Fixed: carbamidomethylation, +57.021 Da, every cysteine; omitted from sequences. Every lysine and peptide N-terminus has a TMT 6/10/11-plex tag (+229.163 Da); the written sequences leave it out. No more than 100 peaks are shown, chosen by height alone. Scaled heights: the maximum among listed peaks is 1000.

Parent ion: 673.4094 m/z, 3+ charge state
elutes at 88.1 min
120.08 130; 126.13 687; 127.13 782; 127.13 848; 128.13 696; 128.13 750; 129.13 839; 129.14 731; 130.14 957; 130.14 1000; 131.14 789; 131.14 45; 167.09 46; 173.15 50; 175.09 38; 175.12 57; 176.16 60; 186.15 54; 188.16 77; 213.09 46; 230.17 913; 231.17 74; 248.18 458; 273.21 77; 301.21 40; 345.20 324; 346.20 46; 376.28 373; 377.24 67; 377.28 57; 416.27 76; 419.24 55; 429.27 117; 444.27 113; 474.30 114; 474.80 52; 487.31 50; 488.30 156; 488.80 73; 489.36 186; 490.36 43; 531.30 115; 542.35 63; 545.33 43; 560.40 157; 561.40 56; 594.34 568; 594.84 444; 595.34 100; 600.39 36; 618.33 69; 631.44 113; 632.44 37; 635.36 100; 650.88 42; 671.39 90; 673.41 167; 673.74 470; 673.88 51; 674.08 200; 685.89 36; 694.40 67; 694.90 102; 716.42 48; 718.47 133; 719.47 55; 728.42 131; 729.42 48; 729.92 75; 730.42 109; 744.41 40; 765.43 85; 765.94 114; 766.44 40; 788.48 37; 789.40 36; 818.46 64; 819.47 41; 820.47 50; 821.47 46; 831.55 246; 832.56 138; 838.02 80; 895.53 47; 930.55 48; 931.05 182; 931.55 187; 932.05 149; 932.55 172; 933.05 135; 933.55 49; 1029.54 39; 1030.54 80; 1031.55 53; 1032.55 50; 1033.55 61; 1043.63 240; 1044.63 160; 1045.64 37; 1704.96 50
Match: DVSSKPDLSAALK, probability 0.99
Modifications: only the fixed ones | Theoretical neutral mass: 2017.2028 Da | Cleavages seen: 11 of 12 | Organism: Mus musculus | Order not shown by the fragments: P6-D7
Peak labels: {"376.28": "y(1)", "489.36": "y(2)", "560.40": "y(3)", "631.44": "y(4)", "718.47": "y(5)", "831.55": "y(6)", "1043.63": "y(8)", "345.20": "b(1)", "444.27": "b(2)", "531.30": "b(3)", "618.33": "b(4)", "488.30": "b(5)++", "594.34": "b(7)++", "650.88": "b(8)++", "694.40": "b(9)++", "729.92": "b(10)++", "765.43": "b(11)++", "673.41": "parent+++", "213.09": "int PD", "542.35": "int SKP", "230.17": "cleaved tag", "126.13": "reporter ion", "127.13": "reporter ion", "127.13": "reporter ion", "128.13": "reporter ion", "128.13": "reporter ion", "129.13": "reporter ion", "129.14": "reporter ion", "130.14": "reporter ion", "130.14": "reporter ion", "131.14": "reporter ion", "131.14": "reporter ion", "231.17": "cleaved tag iso1", "346.20": "b(1) iso1", "377.28": "y(1) iso1", "488.80": "b(5)++ iso1", "490.36": "y(2) iso1", "561.40": "y(3) iso1", "594.84": "b(7)++ iso1", "595.34": "b(7)++ iso2", "632.44": "y(4) iso1", "694.90": "b(9)++ iso1", "719.47": "y(5) iso1", "730.42": "b(10)++ iso1", "765.94": "b(11)++ iso1", "766.44": "b(11)++ iso2", "832.56": "y(6) iso1", "1044.63": "y(8) iso1", "1045.64": "y(8) iso2"}

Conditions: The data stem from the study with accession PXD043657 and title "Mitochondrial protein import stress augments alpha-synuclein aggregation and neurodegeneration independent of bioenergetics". The analysed material came from Mus musculus. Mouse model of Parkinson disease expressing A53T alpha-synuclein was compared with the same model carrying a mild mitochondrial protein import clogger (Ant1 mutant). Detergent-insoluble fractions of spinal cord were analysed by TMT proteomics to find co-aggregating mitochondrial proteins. Triton X-100 insoluble spinal cord fraction, EasyPep trypsin/Lys-C digestion, TMT labelling, pooled, high-pH reversed-phase fractionation into 8 fractions, 135 min nanoLC gradient, Orbitrap Fusion Lumos, MS2 at 50k resolution. Conditions of this sample: material: spinal cord, Triton X-100 insoluble fraction; extract: 0.5% Triton X-100 insoluble fraction. Cleaved with trypsin. Instrument for these spectra: Orbitrap Fusion Lumos.